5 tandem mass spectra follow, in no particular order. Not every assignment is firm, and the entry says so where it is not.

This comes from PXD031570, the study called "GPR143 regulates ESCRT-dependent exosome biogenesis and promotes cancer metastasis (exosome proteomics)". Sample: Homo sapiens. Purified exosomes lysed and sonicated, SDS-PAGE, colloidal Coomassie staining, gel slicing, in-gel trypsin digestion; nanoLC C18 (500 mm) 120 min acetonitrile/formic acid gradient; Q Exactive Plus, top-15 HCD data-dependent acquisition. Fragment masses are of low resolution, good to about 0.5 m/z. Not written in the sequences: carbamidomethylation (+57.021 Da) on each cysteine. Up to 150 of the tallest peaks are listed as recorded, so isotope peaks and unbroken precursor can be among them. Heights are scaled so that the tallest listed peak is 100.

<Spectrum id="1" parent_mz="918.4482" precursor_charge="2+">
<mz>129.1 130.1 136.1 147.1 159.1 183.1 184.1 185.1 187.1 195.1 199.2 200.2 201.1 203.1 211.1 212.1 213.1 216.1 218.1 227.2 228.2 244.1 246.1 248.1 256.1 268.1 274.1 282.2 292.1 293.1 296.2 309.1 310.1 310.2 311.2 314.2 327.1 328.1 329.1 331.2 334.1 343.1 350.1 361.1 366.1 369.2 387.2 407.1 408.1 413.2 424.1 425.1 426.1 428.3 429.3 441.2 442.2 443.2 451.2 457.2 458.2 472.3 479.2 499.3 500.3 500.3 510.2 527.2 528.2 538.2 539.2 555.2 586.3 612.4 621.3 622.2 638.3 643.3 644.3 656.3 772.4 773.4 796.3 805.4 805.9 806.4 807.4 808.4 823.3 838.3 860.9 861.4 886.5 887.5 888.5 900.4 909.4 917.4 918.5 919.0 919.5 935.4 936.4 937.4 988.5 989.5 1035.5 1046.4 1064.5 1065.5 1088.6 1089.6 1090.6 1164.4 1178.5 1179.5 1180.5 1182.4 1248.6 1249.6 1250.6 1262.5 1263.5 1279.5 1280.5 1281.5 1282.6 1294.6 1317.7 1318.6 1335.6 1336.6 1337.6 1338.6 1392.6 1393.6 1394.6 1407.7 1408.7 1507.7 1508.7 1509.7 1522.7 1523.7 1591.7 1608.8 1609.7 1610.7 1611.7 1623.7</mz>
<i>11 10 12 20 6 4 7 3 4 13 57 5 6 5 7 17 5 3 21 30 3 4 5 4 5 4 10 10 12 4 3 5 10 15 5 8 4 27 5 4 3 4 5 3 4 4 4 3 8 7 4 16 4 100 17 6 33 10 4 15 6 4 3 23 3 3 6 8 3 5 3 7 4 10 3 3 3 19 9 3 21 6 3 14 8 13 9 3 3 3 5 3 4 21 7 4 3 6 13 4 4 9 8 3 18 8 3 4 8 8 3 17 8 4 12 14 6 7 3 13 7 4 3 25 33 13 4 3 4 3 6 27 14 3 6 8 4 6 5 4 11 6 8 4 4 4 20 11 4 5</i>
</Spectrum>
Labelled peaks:
147.1 y1
328.1 y2
442.2 y3
1065.5 y8
1178.5 y9
1249.6 y10
1608.8 y13
1280.5 b11
1508.7 b13
129.1 y1-18
310.2 y2-18
424.1 y3-18
425.1 y3-17
538.2 y4-18
211.1 b2-17
428.3 a4
426.1 y3-17 iso1
443.2 y3 iso1
1250.6 y10 iso1
1281.5 b11 iso1
1509.7 b13 iso1
Suggested sequence: (+42.01)-GKLDMALKLMHNNT(+79.97)K (prob. 75%)

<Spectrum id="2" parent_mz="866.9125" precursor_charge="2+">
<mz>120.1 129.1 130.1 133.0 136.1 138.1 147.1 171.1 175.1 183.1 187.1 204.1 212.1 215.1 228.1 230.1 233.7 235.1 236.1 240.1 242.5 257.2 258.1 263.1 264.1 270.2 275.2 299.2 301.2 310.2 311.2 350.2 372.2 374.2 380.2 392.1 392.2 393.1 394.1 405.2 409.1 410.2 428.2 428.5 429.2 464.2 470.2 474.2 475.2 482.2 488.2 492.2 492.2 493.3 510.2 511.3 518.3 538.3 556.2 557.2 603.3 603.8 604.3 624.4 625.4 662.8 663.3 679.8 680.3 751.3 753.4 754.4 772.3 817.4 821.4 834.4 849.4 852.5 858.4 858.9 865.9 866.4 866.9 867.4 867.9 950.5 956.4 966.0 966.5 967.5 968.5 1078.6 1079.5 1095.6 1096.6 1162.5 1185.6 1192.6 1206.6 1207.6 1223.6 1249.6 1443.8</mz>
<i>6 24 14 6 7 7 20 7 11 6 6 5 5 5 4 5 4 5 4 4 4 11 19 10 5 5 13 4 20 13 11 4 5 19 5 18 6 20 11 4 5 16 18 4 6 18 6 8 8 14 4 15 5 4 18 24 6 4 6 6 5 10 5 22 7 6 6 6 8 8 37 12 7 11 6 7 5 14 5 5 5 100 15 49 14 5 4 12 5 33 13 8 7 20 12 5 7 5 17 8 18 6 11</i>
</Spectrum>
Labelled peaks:
147.1 y1
510.2 y4
753.4 y13(2+)
171.1 b1
228.1 b2
967.5 b9
1095.6 b10
1223.6 b11
129.1 y1-18
492.2 y4-18
950.5 b9-17
1078.6 b10-17
392.1 b3-17 or y3-17
120.1 immonium F
968.5 b9 iso1
1079.5 b10-17 iso1
1096.6 b10 iso1
Suggested sequence: (+42.01)-KGT(+79.97)LTEGGTQKTFDK (prob. 60%) or K(+42.01)GT(+79.97)LTEGGTQKTFDK (prob. 10%)

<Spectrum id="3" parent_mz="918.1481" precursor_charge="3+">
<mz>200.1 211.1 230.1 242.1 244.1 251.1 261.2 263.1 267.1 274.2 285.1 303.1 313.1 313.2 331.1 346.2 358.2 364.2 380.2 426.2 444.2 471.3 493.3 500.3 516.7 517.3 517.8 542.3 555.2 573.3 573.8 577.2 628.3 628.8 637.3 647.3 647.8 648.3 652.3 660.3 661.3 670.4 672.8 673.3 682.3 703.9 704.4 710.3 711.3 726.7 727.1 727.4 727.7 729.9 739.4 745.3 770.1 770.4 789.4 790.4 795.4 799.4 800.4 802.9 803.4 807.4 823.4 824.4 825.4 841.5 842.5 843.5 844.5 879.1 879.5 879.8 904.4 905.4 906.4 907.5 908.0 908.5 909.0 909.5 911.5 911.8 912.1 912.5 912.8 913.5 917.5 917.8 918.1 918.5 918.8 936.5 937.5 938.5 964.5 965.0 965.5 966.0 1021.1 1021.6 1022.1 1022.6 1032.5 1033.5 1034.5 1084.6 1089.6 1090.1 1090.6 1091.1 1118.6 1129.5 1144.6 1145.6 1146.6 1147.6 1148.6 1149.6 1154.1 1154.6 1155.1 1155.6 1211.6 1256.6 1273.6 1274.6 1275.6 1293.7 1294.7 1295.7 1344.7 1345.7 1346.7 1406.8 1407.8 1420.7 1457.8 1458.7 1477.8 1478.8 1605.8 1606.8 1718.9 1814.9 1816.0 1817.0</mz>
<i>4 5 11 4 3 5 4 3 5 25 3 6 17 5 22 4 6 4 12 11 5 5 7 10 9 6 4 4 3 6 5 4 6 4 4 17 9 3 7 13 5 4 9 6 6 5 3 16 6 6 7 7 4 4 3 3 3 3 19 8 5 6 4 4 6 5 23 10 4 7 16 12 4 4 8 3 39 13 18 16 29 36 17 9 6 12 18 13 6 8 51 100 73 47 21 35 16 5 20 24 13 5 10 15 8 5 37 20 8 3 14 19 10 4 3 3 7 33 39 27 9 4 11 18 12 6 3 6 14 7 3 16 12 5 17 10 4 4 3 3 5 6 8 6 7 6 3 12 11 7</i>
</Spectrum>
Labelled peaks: nothing assigned
Suggested sequence: no peptide assigned

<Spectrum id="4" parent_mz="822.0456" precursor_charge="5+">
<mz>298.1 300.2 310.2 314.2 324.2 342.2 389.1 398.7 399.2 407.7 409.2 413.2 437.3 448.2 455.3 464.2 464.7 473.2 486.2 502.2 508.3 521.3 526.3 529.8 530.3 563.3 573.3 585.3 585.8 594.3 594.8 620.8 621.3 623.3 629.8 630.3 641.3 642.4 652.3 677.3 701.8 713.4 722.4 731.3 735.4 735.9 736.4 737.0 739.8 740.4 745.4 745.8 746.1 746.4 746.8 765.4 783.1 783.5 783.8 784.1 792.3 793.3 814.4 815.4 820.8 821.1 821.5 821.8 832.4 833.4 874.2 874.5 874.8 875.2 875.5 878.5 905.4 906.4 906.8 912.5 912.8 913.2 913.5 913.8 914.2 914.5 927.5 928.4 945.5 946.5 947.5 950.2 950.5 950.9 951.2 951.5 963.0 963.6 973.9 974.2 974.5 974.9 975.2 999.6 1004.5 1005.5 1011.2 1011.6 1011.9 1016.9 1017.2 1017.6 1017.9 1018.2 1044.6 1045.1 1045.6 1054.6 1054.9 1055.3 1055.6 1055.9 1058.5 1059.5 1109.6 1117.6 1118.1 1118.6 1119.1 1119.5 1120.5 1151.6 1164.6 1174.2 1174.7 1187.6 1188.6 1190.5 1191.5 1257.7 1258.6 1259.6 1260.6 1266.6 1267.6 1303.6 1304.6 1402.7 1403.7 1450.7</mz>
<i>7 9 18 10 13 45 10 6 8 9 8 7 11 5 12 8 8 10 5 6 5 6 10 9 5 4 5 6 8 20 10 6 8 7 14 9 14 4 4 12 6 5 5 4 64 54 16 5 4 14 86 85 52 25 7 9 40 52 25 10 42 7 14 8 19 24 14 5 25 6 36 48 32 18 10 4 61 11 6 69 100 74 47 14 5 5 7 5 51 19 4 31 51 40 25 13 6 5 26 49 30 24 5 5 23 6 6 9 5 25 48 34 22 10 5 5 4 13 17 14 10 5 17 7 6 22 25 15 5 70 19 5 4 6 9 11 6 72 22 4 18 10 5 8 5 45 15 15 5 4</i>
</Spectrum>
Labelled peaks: nothing assigned
Suggested sequence: no confident match

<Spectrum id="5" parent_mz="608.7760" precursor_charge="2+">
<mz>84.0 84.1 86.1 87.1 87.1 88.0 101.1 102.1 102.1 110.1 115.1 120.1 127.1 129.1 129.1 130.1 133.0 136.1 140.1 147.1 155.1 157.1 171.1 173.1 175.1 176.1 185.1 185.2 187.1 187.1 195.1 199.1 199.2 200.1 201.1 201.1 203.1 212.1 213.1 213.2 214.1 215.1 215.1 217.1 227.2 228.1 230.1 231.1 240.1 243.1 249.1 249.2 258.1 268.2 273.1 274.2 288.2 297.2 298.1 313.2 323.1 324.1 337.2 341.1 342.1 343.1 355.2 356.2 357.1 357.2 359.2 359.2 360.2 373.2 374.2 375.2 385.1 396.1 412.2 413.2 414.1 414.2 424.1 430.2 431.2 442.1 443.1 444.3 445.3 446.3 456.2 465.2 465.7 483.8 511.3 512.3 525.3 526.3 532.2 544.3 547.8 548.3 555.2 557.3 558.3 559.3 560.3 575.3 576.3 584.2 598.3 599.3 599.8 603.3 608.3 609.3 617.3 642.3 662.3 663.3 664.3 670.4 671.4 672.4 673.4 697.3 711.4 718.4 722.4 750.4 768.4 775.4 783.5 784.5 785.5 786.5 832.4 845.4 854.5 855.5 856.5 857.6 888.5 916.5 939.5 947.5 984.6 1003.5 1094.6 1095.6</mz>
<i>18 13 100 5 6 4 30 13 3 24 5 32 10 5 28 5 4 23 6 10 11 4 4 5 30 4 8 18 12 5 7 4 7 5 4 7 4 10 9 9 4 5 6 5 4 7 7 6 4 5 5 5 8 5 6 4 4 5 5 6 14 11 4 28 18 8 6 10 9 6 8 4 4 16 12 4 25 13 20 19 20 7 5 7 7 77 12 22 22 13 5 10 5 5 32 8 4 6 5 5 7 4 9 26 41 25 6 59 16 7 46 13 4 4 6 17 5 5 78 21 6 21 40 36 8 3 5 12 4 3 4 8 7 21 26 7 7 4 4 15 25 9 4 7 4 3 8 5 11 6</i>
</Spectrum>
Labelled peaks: nothing assigned
Suggested sequence: unidentified